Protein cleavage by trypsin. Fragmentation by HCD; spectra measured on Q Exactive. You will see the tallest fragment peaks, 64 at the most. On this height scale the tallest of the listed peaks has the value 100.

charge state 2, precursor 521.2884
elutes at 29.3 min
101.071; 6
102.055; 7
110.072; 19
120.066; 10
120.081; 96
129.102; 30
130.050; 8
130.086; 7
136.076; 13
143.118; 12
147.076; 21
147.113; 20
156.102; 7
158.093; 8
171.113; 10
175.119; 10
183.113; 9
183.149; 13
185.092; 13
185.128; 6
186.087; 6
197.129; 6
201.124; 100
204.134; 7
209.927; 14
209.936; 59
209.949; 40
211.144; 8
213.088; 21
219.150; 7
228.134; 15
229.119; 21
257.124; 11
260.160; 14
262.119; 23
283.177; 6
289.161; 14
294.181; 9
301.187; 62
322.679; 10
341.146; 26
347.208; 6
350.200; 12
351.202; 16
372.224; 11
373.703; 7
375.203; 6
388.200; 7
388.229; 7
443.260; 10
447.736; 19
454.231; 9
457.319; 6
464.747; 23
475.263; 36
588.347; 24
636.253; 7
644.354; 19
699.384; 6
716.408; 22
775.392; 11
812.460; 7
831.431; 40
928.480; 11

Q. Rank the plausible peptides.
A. LPDQLSVGGR 99%

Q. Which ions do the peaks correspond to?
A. immonium Q = 101.07 | y1-NH3 = 158.09 | y1 = 175.12 | a2 = 183.15 | b2 = 211.14 | y3 = 289.16 | internal PDQ = 341.15 | y4 = 388.23 | b4 = 454.23 | y9++ = 464.75 | y5 = 475.26 | y6 = 588.35 | y7-NH3 = 699.38 | y7 = 716.41 | y8 = 831.43 | y9 = 928.48

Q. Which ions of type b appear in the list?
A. b2 and b4.